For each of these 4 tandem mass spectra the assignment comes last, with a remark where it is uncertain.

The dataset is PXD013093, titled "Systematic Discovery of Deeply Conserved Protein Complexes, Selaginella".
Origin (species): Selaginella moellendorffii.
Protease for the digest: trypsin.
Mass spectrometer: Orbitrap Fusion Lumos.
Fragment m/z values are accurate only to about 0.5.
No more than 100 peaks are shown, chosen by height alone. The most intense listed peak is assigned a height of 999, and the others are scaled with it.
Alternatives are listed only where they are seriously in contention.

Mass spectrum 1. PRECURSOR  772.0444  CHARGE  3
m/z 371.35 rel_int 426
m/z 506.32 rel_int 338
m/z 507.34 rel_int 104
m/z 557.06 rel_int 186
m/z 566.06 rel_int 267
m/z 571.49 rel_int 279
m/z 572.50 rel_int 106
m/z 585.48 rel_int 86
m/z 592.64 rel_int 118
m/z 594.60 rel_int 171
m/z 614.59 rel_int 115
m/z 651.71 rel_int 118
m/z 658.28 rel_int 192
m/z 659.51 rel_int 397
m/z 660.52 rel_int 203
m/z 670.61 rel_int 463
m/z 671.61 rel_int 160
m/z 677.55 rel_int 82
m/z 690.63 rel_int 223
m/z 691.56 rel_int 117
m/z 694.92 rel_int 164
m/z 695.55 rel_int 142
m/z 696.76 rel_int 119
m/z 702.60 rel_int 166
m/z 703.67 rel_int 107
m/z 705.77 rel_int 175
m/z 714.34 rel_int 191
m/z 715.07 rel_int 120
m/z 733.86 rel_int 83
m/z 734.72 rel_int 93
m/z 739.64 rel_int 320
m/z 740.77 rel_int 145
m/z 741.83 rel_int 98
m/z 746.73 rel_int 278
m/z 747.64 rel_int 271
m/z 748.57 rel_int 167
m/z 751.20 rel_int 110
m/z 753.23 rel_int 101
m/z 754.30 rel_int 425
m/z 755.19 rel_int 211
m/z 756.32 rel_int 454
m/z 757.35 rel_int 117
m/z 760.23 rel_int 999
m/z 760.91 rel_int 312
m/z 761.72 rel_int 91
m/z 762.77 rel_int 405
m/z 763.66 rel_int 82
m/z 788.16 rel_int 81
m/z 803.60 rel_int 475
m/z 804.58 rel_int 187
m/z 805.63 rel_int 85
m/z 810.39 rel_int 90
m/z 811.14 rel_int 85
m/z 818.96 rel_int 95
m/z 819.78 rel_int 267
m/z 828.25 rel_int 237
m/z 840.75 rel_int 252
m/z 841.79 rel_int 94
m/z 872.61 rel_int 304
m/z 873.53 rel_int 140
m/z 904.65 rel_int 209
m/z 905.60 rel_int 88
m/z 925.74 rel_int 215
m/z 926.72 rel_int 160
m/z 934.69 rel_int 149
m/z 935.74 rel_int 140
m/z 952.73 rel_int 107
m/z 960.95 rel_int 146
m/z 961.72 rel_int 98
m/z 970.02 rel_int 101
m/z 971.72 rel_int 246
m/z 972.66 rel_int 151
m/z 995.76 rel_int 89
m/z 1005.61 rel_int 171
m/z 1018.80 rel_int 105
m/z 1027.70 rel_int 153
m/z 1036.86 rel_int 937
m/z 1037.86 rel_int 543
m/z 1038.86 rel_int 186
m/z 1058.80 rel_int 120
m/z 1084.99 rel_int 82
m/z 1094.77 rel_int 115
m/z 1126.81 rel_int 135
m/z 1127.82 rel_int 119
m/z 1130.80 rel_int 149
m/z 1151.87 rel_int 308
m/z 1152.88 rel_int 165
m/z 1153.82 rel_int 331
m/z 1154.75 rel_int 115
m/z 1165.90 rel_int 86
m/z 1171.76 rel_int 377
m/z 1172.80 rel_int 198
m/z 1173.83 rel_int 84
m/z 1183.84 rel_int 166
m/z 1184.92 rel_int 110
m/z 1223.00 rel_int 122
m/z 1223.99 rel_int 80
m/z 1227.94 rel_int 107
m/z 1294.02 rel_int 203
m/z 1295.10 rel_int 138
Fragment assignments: 659.51 -> y6; 746.73 -> y7 +S; 803.60 -> y8 +G; 904.65 -> y9 +T; 1130.80 -> y11 +PE; 566.06 -> y11(2+); 594.60 -> y12(2+) +G; 695.55 -> y14(2+) +SN(deam); 592.64 -> b5; 739.64 -> b6 +F; 925.74 -> b7 +W; 756.32 -> b13(2+); 1027.70 -> b19(2+); 1084.99 -> b20(2+) +N; 660.52 -> y6+i; 740.77 -> b6+i; 804.58 -> y8+i; 905.60 -> y9+i; 926.72 -> b7+i
Putative peptide: LLEHVFWSN(deam)GPETGSPSVDNK, more likely than not or LLEHVFWSNGPETGSPSVDNK picked at isotope +1, less likely
Either deamidation, or the instrument picked a heavier isotope.
Observed mass: 2313.111 Da

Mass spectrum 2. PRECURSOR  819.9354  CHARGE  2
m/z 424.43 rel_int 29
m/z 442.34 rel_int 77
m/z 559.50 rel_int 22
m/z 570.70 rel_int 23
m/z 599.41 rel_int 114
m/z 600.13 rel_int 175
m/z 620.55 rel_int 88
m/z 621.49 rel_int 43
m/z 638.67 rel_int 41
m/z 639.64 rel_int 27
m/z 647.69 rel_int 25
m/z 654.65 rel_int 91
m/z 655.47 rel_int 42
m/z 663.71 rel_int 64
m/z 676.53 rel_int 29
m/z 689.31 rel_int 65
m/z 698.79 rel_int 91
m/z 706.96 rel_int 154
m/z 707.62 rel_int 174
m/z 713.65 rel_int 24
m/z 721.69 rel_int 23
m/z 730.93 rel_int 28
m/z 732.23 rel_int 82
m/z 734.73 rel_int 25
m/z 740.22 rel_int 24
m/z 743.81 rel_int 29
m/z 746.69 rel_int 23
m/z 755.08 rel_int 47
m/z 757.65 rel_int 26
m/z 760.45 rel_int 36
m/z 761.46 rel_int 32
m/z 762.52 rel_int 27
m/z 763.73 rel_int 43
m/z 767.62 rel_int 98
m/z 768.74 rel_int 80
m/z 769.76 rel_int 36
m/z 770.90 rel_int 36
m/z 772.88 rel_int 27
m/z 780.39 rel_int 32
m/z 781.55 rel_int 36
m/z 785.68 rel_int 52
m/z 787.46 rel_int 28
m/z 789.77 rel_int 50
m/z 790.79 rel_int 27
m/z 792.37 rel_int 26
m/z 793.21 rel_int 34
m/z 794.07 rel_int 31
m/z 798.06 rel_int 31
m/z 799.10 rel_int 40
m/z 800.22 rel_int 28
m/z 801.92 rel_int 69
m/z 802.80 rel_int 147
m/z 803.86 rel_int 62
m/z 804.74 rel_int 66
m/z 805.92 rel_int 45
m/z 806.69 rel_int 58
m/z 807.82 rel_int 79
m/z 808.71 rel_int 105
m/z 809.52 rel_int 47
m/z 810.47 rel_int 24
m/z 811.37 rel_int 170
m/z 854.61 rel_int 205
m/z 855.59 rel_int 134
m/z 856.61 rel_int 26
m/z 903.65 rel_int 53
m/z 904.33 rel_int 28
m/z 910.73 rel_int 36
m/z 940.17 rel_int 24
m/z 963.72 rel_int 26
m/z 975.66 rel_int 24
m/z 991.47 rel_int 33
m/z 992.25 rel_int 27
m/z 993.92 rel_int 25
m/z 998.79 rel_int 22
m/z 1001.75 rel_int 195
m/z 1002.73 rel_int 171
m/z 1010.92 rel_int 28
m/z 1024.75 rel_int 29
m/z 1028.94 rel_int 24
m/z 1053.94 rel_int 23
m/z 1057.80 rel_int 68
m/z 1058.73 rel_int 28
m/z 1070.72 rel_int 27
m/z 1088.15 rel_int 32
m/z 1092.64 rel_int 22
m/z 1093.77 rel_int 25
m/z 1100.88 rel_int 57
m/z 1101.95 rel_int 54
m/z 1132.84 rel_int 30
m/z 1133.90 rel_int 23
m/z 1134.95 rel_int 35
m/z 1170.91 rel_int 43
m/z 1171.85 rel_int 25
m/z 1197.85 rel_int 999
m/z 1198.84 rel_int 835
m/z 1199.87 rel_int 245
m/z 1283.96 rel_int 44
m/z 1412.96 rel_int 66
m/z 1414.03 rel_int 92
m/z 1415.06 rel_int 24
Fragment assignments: 620.55 -> y4; 767.62 -> y5 +F; 854.61 -> y6 +S; 1197.85 -> y9 +PVF; 599.41 -> y9(2+); 1412.96 -> y11 +SQ; 706.96 -> y11(2+); 638.67 -> b6; 785.68 -> b7 +F; 654.65 -> y10-H2O(2+); 424.43 -> b4-H2O; 1001.75 -> y7 or b9-H2O; 811.37 -> precursor-H2O(2+); 855.59 -> y6+i; 1198.84 -> y9+i
Putative peptide: LISQPVFSFW(diox)LNR, highly likely
Calculated monoisotopic mass: 1637.8566 Da; Share of listed intensity explained: 45%; Observed mass: 1637.856 Da

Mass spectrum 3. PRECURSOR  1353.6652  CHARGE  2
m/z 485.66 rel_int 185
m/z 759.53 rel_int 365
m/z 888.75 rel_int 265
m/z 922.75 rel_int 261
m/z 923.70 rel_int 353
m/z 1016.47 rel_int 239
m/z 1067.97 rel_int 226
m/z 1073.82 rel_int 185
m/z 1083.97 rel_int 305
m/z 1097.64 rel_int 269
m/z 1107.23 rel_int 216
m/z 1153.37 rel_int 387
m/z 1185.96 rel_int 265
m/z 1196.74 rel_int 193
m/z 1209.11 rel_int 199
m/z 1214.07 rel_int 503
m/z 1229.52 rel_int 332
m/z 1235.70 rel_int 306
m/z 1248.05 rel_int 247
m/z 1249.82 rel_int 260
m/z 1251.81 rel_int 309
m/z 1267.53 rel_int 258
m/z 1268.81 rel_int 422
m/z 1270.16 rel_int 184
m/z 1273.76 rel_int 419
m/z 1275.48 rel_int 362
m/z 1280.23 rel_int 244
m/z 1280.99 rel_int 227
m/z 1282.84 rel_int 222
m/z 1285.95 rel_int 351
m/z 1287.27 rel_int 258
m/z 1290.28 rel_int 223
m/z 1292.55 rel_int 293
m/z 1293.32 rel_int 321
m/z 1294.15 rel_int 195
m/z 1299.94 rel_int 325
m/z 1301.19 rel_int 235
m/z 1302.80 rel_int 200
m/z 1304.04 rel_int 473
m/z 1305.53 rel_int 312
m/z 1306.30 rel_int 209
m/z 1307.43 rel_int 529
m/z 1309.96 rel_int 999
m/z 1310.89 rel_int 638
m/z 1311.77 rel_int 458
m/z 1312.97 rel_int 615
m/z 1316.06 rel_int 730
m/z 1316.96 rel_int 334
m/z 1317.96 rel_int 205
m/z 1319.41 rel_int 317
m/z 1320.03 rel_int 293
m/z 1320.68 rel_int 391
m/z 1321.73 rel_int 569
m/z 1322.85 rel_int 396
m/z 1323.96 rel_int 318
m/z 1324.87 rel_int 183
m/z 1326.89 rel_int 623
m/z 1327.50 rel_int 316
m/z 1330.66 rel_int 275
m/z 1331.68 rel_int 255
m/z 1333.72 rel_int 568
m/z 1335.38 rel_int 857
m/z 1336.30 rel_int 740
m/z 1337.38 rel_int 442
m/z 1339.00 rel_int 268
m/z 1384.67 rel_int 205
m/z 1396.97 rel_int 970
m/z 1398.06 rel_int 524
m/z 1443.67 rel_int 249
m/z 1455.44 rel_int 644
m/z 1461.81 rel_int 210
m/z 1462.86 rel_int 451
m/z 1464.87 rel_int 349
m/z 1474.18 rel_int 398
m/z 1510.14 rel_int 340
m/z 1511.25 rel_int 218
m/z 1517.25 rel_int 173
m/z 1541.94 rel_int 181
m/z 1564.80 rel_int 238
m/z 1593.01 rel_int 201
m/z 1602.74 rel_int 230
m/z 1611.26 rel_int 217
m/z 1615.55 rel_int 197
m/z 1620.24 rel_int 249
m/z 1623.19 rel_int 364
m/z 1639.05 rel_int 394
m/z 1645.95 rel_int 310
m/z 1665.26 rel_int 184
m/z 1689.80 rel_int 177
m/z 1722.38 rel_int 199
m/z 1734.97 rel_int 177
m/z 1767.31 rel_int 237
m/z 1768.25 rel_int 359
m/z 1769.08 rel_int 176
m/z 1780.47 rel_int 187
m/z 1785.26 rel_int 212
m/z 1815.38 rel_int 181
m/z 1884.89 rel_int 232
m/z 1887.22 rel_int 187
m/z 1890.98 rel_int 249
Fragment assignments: 759.53 -> y7; 922.75 -> y8 +Y; 1510.14 -> y14; 1639.05 -> y15 +E; 1768.25 -> y16 +E; 1275.48 -> y23(2+); 485.66 -> b5; 1196.74 -> b11; 1309.96 -> y12 or b12; 1396.97 -> y13 or b13; 1511.25 -> y14+i; 1769.08 -> y16+i
Putative peptide: GVQVTPEQVEELSSSNVYTGEPDIK picked at isotope +1, about even
Observed mass: 2705.316 Da (M+1 peak)

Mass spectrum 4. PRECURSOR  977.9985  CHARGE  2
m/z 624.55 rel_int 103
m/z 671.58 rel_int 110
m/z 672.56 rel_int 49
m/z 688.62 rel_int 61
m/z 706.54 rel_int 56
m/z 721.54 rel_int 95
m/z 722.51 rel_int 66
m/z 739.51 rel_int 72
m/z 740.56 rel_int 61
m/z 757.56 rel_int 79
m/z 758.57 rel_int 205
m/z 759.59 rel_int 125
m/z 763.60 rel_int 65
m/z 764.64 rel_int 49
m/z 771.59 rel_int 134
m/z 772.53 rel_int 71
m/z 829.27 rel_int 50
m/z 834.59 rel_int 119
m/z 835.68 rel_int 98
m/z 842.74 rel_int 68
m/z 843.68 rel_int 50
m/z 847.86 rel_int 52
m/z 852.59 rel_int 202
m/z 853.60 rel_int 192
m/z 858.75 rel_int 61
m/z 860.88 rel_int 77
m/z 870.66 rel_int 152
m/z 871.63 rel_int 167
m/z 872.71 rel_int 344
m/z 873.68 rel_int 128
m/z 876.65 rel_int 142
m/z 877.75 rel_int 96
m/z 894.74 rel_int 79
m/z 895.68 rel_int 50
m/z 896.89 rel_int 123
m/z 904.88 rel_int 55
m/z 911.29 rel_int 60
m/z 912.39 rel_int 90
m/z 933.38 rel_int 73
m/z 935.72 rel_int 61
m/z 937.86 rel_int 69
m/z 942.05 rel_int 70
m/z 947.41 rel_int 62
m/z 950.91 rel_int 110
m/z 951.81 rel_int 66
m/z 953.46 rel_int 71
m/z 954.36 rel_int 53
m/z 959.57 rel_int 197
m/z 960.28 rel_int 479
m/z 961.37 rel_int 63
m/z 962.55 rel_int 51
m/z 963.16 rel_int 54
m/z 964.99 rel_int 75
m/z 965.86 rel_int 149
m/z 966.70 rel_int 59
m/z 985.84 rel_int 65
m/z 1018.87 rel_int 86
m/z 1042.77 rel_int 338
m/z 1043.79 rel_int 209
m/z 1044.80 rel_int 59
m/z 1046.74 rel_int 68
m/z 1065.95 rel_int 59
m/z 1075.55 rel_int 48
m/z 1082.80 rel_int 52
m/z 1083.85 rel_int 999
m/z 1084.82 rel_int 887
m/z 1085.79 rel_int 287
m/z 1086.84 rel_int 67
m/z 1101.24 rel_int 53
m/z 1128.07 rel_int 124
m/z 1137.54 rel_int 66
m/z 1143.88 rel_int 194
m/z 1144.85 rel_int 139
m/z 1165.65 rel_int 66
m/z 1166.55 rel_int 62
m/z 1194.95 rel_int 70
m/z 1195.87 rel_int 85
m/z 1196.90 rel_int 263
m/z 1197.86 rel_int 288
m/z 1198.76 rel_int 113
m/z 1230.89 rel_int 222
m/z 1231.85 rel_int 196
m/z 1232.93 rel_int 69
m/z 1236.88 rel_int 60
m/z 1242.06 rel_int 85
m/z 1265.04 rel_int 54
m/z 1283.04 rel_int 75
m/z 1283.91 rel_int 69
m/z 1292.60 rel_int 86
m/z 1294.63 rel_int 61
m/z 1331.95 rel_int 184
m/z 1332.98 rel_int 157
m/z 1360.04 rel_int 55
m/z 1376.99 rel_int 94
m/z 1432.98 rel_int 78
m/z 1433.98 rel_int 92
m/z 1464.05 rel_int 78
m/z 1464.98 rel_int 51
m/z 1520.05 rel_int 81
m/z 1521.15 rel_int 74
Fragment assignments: 624.55 -> y6; 771.59 -> y7 +F; 872.71 -> y8 +T; 985.84 -> y9 +L; 1042.77 -> y10 +G; 1143.88 -> y11 +T; 1230.89 -> y12 +S; 1331.95 -> y13 +T; 1432.98 -> y14 +T; 1520.05 -> y15 +S; 1082.80 -> b11; 706.54 -> b7-H2O; 772.53 -> y7+i; 873.68 -> y8+i; 1043.79 -> y10+i; 1144.85 -> y11+i; 1231.85 -> y12+i; 1332.98 -> y13+i; 1521.15 -> y15+i
Putative peptide: FSLSSTTSTGLTFSSFGVK picked at isotope +1, highly likely
Calculated monoisotopic mass: 1952.9731 Da; Share of listed intensity explained: 23%; Observed mass: 1953.982 Da (M+1 peak)